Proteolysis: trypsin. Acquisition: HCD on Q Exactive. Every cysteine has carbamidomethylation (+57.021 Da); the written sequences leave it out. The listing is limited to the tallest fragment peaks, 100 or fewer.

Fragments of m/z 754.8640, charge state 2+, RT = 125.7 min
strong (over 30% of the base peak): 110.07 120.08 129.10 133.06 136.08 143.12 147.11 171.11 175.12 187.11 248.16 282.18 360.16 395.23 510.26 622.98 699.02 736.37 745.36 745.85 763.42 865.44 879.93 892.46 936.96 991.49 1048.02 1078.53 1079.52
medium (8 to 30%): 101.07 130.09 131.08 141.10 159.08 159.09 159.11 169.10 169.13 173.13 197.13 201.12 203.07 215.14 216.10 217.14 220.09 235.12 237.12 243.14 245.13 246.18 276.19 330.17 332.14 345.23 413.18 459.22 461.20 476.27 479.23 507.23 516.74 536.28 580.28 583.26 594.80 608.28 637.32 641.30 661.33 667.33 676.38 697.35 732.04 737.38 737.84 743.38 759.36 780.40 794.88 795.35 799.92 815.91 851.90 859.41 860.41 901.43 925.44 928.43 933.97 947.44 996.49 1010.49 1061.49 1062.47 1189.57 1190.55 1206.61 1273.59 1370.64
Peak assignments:
ion	m/z
y1	175.12
y3	345.23
y4	476.27
y6	676.38
y7	763.42
y8	892.46
y9	1078.53
b2	159.08
b3	216.10
y10-NH3	1189.57
y10-H2O++	594.80
b5-H2O	413.18
a2	131.08
prec-H2O++	745.85
imm Q	101.07
imm W	159.09
Match: SAGSQWESTVMGLR [99%]
Chemical formula: C63H101N19O22S
Calculated monoisotopic mass: 1507.7089 Da
Error: +3.0 ppm
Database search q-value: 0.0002
Protein match: Protein HIRA (HIRA, A0A8V0ZXF8)
Species: Gallus gallus
Order not shown by the fragments: S1-A2, S4-Q5, T9-V10, G12-L13